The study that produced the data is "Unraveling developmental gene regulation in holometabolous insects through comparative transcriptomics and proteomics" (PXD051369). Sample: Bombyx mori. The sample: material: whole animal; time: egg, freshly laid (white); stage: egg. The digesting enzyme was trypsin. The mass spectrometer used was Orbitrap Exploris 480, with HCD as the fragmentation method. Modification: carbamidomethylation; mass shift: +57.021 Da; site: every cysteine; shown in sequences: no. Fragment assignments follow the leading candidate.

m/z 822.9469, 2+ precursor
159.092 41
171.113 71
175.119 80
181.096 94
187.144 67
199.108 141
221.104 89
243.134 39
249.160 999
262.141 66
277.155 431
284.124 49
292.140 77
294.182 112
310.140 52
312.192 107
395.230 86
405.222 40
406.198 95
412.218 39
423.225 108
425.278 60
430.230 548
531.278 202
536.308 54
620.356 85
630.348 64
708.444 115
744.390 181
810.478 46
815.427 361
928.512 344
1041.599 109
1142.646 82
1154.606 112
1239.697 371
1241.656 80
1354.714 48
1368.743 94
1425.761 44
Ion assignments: 262.141 y2 +DK, 430.230 y4 +PA, 531.278 y5 +T, 630.348 y6 +V, 744.390 y7 +N, 815.427 y8 +A, 928.512 y9 +L, 1041.599 y10 +I, 1142.646 y11 +T, 1239.697 y12 +P, 620.356 y12^2, 1368.743 y13 +E, 277.155 b2 +YI, 406.198 b3 +E, 412.218 y4-H2O, 249.160 a2, 171.113 int PT-CO, 181.096 int PT-H2O, 199.108 int PT, 243.134 int IE, 284.124 int PAD, 294.182 int PTI-H2O, 312.192 int PTI, 425.278 int PTIL
Sequences that fit:
1) YIEPTILANVTPADK (confidence 0.99)
PTMs: none
Calculated mass: 1643.8770 Da
Intensity explained: 81%
Bonds covered: 11 of 14
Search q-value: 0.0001
Protein match: Aldehyde dehydrogenase domain-containing protein (692988, A0A8R2M378)
Precursor neutral mass: 1643.879 Da
Order not shown by the fragments: Y1-I2, P12-A13, D14-K15